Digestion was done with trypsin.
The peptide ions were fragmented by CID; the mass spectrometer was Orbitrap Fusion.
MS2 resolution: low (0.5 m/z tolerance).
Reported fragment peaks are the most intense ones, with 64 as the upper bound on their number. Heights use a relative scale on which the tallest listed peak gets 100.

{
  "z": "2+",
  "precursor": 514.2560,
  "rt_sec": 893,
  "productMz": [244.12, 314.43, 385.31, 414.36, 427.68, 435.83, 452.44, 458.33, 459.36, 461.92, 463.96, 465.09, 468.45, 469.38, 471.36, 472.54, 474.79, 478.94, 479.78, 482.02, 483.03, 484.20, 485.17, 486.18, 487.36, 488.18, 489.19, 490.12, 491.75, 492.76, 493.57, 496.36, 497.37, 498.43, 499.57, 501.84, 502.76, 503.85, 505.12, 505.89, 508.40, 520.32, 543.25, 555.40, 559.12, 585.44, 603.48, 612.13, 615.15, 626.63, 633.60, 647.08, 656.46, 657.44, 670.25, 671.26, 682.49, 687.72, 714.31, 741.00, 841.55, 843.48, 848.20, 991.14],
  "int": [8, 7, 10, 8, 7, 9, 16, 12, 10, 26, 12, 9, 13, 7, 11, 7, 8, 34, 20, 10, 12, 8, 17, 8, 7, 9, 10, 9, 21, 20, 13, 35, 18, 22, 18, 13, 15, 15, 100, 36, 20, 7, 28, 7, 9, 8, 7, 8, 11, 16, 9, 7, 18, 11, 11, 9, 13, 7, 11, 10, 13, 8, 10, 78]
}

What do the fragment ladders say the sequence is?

The precursor at m/z 514.2560 with charge 2+ has a neutral mass of 1026.497 Da.

y series read C-terminus first; origin at water plus a proton (19.018):
y ion 314.43: +295.41 = a gap of unknown composition
y ion 385.31: +70.88 = A
y ion 543.25: +157.94 = perhaps A + S, or G + T (order unknown)
y ion 656.46: +113.21 = L/I
y ion 841.55: +185.09 = perhaps A + N, or G + K/Q (order unknown)
MH+ minus the last y ion: 185.95 = perhaps W, or A + D, or E + G, or S + V (order unknown)

b ions read from the N-terminal end; the starting point is a proton (1.007):
b ion 244.12: +243.11 = perhaps D + K/Q, or E + N, or G + W, or R + S (order unknown)
b ion 485.17: +241.05 = perhaps K/Q + L/I (order unknown)
b ion 714.31: +229.14 = perhaps D + N, or K/Q + T (order unknown)
b ion 843.48: +129.17 = E
The gap from the last b ion to the whole peptide (MH+, less water) is 166.01, which corresponds to a gap of unknown composition

b 244.12 plus y 841.55 differs from the neutral mass plus two protons by 57.16 = G
b 244.12 plus y 656.46 differs from the neutral mass plus two protons by 127.93 = K/Q

These singly charged ions give only part of the sequence: {185.95}G(K/Q)L{157.94}AE{166.01}. Read L as L or I.

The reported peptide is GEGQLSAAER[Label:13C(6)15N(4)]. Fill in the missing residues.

185.95 = GE (calculated 186.064)
157.94 = SA (calculated 158.069)
166.01 = R[Label:13C(6)15N(4)] (calculated 166.109)
Peptide mass: 1026.497 Da (calculated).

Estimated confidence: 0.99
Ion assignments: b3 = 244.12, y2 = 314.43, y3 = 385.31, b5 = 485.17, parent-18^2+ = 505.12, y5 = 543.25, b6-17 = 555.40, y6 = 656.46, b8 = 714.31, y8 = 841.55, b9 = 843.48